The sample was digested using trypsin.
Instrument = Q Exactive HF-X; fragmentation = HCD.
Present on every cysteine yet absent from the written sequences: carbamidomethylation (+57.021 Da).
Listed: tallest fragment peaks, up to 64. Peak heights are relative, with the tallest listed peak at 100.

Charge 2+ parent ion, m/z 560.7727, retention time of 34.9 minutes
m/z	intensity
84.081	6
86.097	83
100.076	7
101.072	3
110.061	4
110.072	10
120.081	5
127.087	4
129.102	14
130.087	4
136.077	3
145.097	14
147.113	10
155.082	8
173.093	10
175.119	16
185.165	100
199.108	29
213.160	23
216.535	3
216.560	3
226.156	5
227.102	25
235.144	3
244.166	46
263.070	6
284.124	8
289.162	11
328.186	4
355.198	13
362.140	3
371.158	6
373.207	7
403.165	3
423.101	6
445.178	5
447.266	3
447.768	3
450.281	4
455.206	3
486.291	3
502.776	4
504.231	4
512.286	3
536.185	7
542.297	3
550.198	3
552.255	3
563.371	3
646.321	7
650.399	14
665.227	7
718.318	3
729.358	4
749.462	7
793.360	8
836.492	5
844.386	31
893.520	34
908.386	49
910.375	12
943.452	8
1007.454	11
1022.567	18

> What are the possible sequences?
IVDM[+15.9949]CIEPK (almost certain, 99%)

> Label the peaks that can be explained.
147.11 (y1) | 244.17 (y2) | 373.21 (y3) | 486.29 (y4) | 646.32 (y5) | 793.36 (y6) | 908.39 (y7) | 1007.45 (y8) | 504.23 (y8²⁺) | 213.16 (b2) | 328.19 (b3) | 129.10 (y1-H2O) | 130.09 (y1-NH3) | 226.16 (y2-H2O) | 355.20 (y3-H2O) | 729.36 (y6-CH4SO) | 844.39 (y7-CH4SO) | 943.45 (y8-CH4SO) | 185.17 (a2) | 552.26 (parent-NH3²⁺) | 199.11 (internal EP-CO) | 227.10 (internal EP) | 263.07 (internal DM[+15.9949]) | 362.14 (internal VDM[+15.9949]) | 403.17 (internal CIE) | 423.10 (internal DM[+15.9949]C) | 536.19 (internal DM[+15.9949]CI) | 550.20 (internal M[+15.9949]CIE) | 84.08 (imm(K-NH3)) | 86.10 (imm(L/I))